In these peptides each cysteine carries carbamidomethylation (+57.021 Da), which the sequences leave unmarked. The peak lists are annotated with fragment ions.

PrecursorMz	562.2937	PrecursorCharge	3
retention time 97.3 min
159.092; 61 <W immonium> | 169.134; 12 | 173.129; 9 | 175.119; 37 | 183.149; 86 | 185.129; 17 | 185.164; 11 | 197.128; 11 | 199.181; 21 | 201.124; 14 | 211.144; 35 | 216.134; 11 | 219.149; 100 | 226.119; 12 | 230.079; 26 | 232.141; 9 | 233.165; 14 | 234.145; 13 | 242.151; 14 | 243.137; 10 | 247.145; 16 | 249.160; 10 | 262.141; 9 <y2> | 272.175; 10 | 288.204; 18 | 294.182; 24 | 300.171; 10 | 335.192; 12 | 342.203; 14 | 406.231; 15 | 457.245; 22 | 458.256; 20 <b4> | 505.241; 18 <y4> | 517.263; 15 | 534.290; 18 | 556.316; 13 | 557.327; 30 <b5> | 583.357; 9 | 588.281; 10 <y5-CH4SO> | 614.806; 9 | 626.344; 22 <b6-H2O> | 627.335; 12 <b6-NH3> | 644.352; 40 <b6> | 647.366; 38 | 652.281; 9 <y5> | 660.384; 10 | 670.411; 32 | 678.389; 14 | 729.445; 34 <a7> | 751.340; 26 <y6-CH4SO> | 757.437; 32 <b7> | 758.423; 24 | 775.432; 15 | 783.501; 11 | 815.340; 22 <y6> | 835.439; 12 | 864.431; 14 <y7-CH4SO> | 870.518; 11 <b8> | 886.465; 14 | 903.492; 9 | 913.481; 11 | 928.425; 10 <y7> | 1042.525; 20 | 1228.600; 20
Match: RPFGVSILYM(ox)GWDK
Estimated probability: 0.90
Mods: oxidation on M10
Molecular formula: C79H117N19O20S
Calculated monoisotopic mass: 1683.8443 Da
Precursor error: +8.9 ppm
Matched intensity: 30%
Cleavages seen: 8 of 13
From protein: Proteasome subunit alpha type (A0A8R2M533)
Organism: Bombyx mori
Observed mass: 1683.859 Da
Probable co-eluting peptide: SKLEVLLQQLQATSK/3 at m/z 562.67, with b2 216.134, y2 234.145, y3 335.192, y4 406.231, y5 534.290, b6 670.411, y7 775.432, b7 783.501, y8 903.492

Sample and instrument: Source organism: Bombyx mori. The sample: material: whole animal; time: egg, freshly laid (white); stage: egg. Digestion protease: trypsin. These are HCD spectra acquired on Orbitrap Exploris 480.